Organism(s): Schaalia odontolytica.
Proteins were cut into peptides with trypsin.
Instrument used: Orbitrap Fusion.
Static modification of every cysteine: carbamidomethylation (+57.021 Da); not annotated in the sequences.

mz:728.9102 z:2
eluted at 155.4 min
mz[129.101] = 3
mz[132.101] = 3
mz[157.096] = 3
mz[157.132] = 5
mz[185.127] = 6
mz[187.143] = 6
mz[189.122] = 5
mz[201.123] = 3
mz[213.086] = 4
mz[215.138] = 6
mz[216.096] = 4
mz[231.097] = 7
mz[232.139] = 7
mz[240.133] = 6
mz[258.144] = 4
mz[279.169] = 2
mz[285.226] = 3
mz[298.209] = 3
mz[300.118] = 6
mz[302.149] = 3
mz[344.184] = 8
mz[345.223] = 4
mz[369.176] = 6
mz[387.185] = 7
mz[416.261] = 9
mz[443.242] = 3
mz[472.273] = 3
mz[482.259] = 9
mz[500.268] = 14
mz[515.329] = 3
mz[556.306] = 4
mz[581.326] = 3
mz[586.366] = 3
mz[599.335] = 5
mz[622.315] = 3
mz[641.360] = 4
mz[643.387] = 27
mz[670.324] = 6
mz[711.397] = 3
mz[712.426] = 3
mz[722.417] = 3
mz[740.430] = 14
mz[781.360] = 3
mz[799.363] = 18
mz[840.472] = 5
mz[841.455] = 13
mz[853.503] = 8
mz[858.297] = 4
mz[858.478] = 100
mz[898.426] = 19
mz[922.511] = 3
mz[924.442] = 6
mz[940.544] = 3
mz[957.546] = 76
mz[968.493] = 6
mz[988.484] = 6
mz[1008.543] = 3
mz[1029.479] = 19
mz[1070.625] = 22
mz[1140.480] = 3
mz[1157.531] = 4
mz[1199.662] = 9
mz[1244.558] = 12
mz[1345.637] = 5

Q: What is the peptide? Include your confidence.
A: GVTELVQSGAVAIGR
Conf.: near certain

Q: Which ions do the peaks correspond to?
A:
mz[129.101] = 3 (a2)
mz[132.101] = 3 (?)
mz[157.096] = 3 (b2)
mz[157.132] = 5 (int(AI-CO))
mz[185.127] = 6 (int(AI))
mz[187.143] = 6 (?)
mz[189.122] = 5 (?)
mz[201.123] = 3 (int(VT))
mz[213.086] = 4 (int(TE-H2O))
mz[215.138] = 6 (?)
mz[216.096] = 4 (int(QS))
mz[231.097] = 7 (int(TE))
mz[232.139] = 7 (y2)
mz[240.133] = 6 (b3-H2O)
mz[258.144] = 4 (b3)
mz[279.169] = 2 (?)
mz[285.226] = 3 (?)
mz[298.209] = 3 (?)
mz[300.118] = 6 (?)
mz[302.149] = 3 (?)
mz[344.184] = 8 (?)
mz[345.223] = 4 (y3)
mz[369.176] = 6 (b4-H2O)
mz[387.185] = 7 (b4)
mz[416.261] = 9 (y4)
mz[443.242] = 3 (?)
mz[472.273] = 3 (a5)
mz[482.259] = 9 (b5-H2O)
mz[500.268] = 14 (b5)
mz[515.329] = 3 (y5)
mz[556.306] = 4 (?)
mz[581.326] = 3 (b6-H2O)
mz[586.366] = 3 (y6)
mz[599.335] = 5 (b6)
mz[622.315] = 3 (?)
mz[641.360] = 4 (?)
mz[643.387] = 27 (y7)
mz[670.324] = 6 (?)
mz[711.397] = 3 (?)
mz[712.426] = 3 (?)
mz[722.417] = 3 (?)
mz[740.430] = 14 (?)
mz[781.360] = 3 (?)
mz[799.363] = 18 (?)
mz[840.472] = 5 (y9-H2O)
mz[841.455] = 13 (y9-NH3)
mz[853.503] = 8 (?)
mz[858.297] = 4 (?)
mz[858.478] = 100 (y9)
mz[898.426] = 19 (?)
mz[922.511] = 3 (?)
mz[924.442] = 6 (?)
mz[940.544] = 3 (?)
mz[957.546] = 76 (y10)
mz[968.493] = 6 (?)
mz[988.484] = 6 (?)
mz[1008.543] = 3 (?)
mz[1029.479] = 19 (?)
mz[1070.625] = 22 (y11)
mz[1140.480] = 3 (?)
mz[1157.531] = 4 (?)
mz[1199.662] = 9 (y12)
mz[1244.558] = 12 (?)
mz[1345.637] = 5 (?)

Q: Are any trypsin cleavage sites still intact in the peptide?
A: There are none.

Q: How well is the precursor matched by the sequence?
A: m/z (calc) = 728.9095; error = +0.9 ppm.

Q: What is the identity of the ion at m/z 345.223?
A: Peak m/z 345.223 -> y3: the last 3 residues (IGR), charge 1+.